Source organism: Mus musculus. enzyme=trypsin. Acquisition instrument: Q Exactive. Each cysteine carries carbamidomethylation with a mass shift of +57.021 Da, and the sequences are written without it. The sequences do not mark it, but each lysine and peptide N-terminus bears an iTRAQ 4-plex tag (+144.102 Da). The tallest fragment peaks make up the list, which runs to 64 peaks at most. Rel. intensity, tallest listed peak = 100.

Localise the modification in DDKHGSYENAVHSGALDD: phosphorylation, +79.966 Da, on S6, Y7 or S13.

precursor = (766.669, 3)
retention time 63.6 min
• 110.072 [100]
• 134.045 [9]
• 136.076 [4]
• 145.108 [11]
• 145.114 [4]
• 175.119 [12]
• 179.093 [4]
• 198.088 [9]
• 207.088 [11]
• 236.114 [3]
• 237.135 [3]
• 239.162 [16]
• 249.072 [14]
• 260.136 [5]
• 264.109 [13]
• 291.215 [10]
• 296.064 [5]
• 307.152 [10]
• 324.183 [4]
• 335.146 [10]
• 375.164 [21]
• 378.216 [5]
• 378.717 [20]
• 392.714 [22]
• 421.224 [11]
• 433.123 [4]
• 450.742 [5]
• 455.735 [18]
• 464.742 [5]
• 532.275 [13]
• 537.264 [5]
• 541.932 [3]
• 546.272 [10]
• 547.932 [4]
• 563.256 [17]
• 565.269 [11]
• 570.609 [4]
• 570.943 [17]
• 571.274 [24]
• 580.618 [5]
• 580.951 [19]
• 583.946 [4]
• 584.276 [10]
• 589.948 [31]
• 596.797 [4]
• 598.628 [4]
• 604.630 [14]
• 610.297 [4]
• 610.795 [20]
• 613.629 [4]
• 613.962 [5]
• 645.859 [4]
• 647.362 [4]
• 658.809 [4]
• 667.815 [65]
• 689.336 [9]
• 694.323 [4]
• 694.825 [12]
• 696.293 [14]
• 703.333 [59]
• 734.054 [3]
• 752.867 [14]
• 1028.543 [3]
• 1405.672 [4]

Take b8^2 at 610.795, b9^2 at 667.815 and b10^2 at 703.333: this evidence fits S13 and not Y7. With the modification on S13 there is a fit to b8^2 at 610.795, b9^2 at 667.815 and b10^2 at 703.333; with it on S6 there is not. It sits on S13: DDKHGSYENAVHS(ph)GALDD.

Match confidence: 99%
Annotated peaks: y1 134.045; y2 249.072; b1 260.136; b2 375.164; b3 647.362; b3^2 324.183; b4^2 392.714; b5^2 421.224; b6^2 464.742; b7^2 546.272; b8^2 610.795; b9^2 667.815; b10 1405.672; b10^2 703.333; b11^2 752.867; y7-H3PO4 696.293; b6-H2O^2 455.735; b7-H2O^2 537.264; b9-H2O^2 658.809; b10-H2O^2 694.323; b10-NH3^2 694.825; internal VH 237.135; internal S(ph)GA 296.064; internal HS(ph)GA 433.123; imm(H) 110.072; imm(Y) 136.076; whole tag 145.108